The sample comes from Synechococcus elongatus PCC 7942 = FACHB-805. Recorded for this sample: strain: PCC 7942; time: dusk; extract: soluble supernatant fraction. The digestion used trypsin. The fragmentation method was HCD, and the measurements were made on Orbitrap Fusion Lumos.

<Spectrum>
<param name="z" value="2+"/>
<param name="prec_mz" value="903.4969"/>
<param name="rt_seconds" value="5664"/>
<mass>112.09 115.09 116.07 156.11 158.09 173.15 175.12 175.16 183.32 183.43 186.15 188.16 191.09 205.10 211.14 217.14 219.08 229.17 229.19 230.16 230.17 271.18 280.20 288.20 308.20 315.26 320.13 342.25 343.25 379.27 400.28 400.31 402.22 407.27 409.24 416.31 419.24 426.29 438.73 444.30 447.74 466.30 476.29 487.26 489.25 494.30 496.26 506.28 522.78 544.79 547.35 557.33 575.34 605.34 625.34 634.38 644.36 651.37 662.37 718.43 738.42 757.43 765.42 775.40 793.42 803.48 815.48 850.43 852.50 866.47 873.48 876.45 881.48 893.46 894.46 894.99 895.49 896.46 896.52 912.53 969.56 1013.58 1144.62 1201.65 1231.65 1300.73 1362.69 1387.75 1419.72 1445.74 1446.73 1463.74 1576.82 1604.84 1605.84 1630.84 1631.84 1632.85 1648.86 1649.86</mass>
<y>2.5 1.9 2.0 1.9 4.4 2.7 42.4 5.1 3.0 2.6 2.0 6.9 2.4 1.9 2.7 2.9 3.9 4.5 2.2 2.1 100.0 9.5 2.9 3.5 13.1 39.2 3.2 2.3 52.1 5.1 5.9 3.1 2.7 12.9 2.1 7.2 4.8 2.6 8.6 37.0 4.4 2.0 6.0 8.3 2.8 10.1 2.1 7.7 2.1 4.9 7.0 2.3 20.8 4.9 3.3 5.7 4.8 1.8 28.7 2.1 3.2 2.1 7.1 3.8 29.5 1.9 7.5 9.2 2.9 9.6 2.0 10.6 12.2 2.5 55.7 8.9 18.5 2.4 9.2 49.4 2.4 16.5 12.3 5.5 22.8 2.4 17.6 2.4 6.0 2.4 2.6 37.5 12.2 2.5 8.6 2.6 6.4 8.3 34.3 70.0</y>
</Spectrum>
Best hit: (+229.16)-LTMSMTPPLVSMLR
Chance of being right: 0.99
Modified residues: a TMT 6/10/11-plex tag on the N-terminus; Chemical formula: C76[13C]4H141N18[15N]O21S3; Share of listed intensity explained: 72%; Backbone bonds with an ion: 13 of 13; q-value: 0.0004; Protein: Uncharacterized protein (Synpcc7942_1889, Q31M00); Species: Synechococcus elongatus; Residues the ladder does not order: none
Annotated peaks: intact tag = 230.17; b6+ = 894.46; b1+ = 343.25; y8+ = 912.53; y1+ = 175.12; a1+ = 315.26; y13+ = 1463.74; b2+ = 444.30; b5+ = 793.42; b4+ = 662.37; y11+ = 1231.65; b3+ = 575.34; precursor-NH3++ 13C = 895.49; y12+ = 1362.69; y9+ = 1013.58; PPL internal = 308.20; PPLV internal = 407.27; y10+ = 1144.62; b6-H2O+ = 876.45; PPLVS internal = 494.30; a6+ = 866.47; y2-NH3+ = 271.18; precursor-NH3++ = 894.99; y4+ = 506.28; y7+ = 815.48; a2+ = 416.31; a5+ = 765.42; a3+ = 547.35; a4+ = 634.38; b9+ = 1201.65; y5+ = 605.34; b4-H2O+ = 644.36; y3+ = 419.24; y1-NH3+ = 158.09; MS internal = 219.08; b5-H2O+ = 775.40; y2+ = 288.20; PPLVSM internal = 625.34; TMS internal = 320.13; y4-NH3+ = 489.25; PL internal = 211.14; y3-NH3+ = 402.22; y13-H2O+ 13C = 1446.73; b2-H2O+ = 426.29; imm R-NH3 = 112.09; b10+ = 1300.73; b11+ = 1387.75; y13-H2O+ = 1445.74; MS-CO internal = 191.09; b3-H2O+ = 557.33; TPPL internal = 409.24; y6+ = 718.43